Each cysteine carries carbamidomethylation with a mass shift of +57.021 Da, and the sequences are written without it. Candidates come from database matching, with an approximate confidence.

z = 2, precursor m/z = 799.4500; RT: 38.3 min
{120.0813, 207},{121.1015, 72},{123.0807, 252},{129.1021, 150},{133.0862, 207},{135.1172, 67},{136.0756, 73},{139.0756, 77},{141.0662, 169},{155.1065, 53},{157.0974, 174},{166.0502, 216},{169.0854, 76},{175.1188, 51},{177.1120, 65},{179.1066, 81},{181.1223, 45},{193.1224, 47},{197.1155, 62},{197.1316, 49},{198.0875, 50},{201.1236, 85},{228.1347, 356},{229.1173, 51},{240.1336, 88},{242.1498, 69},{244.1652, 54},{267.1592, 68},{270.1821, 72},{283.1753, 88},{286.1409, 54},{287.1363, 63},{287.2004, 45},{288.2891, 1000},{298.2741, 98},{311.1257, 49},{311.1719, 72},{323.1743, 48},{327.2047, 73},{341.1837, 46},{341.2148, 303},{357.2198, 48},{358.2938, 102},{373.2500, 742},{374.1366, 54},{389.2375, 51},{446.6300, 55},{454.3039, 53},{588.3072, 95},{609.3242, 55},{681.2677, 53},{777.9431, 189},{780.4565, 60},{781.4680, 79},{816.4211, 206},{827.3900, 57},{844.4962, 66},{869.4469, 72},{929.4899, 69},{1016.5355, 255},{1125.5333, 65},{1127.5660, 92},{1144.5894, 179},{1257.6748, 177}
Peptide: (+43.01)-IALLQSLLDDANLR (0.99)
Modifications: carbamylation on the N-terminus
Molecular formula: C69H120N20O23
Calculated monoisotopic mass: 1596.8835 Da
Precursor error: +1.2 ppm
Share of listed intensity explained: 27%
Protein match: Protein Hook homolog 3 (HOOK3, Q86VS8)
Protein's organism: Homo sapiens
Neutral mass: 1596.885 Da
Order taken from the database: L8-D9, D10-L13
Fragment annotation:
129.1021	a1
157.0974	b1
175.1188	y1
228.1347	b2
341.2148	b3
454.3039	b4
588.3072	y5
816.4211	y7
929.4899	y8
1016.5355	y9
1127.5660	y10-NH3
1144.5894	y10
1257.6748	y11

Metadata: Organism(s): Homo sapiens. The sample: run type: fraction series; strain: HEK293; material: cells; fraction: 03. Protein digestion was performed with trypsin. Fragmented using HCD.